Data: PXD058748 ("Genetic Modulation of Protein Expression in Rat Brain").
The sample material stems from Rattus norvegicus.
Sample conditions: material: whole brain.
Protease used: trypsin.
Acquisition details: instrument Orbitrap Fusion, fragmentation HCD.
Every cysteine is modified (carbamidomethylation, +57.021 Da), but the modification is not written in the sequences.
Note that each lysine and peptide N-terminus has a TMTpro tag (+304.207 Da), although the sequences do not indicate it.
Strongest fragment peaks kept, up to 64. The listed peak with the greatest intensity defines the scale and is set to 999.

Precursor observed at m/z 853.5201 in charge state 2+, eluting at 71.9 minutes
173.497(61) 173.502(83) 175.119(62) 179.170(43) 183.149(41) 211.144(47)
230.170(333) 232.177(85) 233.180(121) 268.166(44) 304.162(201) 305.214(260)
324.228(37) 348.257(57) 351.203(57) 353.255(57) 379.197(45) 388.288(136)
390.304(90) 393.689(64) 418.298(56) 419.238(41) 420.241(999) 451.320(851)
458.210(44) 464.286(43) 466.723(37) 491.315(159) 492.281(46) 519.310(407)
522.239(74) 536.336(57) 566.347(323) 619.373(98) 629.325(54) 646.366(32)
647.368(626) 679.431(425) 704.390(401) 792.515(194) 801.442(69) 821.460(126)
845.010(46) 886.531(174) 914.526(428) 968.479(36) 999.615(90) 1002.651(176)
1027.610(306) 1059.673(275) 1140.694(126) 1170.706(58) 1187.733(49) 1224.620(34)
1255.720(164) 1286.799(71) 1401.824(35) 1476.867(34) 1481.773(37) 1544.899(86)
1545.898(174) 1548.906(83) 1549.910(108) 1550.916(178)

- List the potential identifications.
  DVQGPLILDK
Reliability: 99%
Competing matches: none

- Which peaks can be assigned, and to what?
  183.149 internal PL-CO | 211.144 internal PL | 268.166 internal GPL | 305.214 tag ion | 324.228 internal PLI | 420.241 b1 | 451.320 y1 | 491.315 a2 | 519.310 b2 | 566.347 y2 | 619.373 a3 | 647.368 b3 | 679.431 y3 | 704.390 b4 | 792.515 y4 | 801.442 b5 | 845.010 prec-NH3^2+ | 886.531 a6 | 914.526 b6 | 999.615 a7 | 1002.651 y6 | 1027.610 b7 | 1059.673 y7 | 1140.694 b8 | 1170.706 y8-NH3 | 1187.733 y8 | 1255.720 b9 | 1286.799 y9

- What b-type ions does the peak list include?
  b1, b2, b3, b4, b5, b6, b7, b8 and b9.

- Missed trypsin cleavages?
  Missed cleavages: none.